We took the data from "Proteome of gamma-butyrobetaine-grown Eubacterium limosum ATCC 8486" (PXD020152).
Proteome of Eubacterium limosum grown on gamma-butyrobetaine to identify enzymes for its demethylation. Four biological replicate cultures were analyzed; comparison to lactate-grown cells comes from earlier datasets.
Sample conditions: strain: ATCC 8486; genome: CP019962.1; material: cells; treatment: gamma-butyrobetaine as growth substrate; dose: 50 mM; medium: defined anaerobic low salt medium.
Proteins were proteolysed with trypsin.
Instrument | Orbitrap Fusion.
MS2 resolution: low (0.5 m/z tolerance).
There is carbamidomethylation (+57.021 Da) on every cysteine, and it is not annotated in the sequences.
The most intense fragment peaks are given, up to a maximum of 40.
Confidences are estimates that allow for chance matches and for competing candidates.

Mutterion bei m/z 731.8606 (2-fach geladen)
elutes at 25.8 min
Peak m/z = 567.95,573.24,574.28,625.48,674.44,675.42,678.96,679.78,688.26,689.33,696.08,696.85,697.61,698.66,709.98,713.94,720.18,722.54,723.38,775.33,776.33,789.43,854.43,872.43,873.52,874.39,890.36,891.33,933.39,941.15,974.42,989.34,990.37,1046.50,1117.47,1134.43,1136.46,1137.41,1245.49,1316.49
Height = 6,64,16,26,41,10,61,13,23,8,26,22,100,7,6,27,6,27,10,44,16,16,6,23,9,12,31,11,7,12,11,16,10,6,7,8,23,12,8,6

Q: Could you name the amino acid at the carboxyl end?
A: Lysine, K.

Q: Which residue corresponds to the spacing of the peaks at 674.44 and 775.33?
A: The difference is 100.89, which corresponds to threonine (T), residue mass 101.05.

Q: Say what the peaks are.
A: y5 at 573.24, y6 at 674.44, y7 at 775.33, y8 at 874.39, y9 at 989.34, y10 at 1136.46, y11++ at 625.48, b7 at 688.26, b8 at 789.43, b9 at 890.36, b12 at 1245.49, b13 at 1316.49, b9-H2O at 872.43, y5 iso1 at 574.28, y6 iso1 at 675.42, b7 iso1 at 689.33, y7 iso1 at 776.33, b9-H2O iso1 at 873.52, b9 iso1 at 891.33, y9 iso1 at 990.37, y10 iso1 at 1137.41

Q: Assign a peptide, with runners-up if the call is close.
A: {"GGVIM[Oxidation]DVTTPEEAK": "99%"}

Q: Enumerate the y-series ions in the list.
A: y5, y6, y7, y8, y9, y10 and y11.

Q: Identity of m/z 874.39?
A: The ion observed at m/z 874.39 is y8. It represents the last 8 residues (VTTPEEAK), charge 1+.

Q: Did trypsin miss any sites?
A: There are none.